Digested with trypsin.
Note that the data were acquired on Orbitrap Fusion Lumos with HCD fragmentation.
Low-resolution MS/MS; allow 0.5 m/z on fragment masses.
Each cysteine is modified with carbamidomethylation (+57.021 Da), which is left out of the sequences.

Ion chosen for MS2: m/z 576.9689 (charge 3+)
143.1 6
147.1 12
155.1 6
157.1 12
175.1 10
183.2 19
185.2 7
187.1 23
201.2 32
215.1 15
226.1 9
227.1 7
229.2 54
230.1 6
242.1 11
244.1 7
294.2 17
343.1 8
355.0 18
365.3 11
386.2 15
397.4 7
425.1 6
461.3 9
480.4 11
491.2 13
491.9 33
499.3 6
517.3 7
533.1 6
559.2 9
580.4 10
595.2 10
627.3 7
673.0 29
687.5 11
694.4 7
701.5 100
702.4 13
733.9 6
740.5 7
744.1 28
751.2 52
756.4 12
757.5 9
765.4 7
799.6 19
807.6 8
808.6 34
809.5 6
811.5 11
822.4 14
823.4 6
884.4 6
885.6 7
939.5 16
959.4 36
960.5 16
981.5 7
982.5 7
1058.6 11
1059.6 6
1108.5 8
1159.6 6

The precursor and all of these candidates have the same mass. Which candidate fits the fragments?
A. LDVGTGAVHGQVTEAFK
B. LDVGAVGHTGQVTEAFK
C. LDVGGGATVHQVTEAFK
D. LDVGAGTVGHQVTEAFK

C fits best. b and y ions matched in the spectrum: 12 for A, 14 for B, 18 for C and 14 for D.

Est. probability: 99%
Ion assignments: y14^2 701.5 | b2 229.2 | y15^2 751.2 | y8 959.4 | y16^2 808.6 | a2 201.2 | y13^2 673.0 | y16-H2O^2 799.6 | y3^2 183.2 | y2 294.2 | y8 13C 960.5 | b9^2 386.2 | y7 822.4 | y1 147.1 | y8^2 480.4 | y3 365.3 | y9 1058.6 | y5 595.2 | y10^2 580.4 | b12-NH3^2 or b12-H2O^2 559.2 | y6 694.4 | y7 13C 823.4 | b6 499.3 | y10 1159.6 | y9 13C 1059.6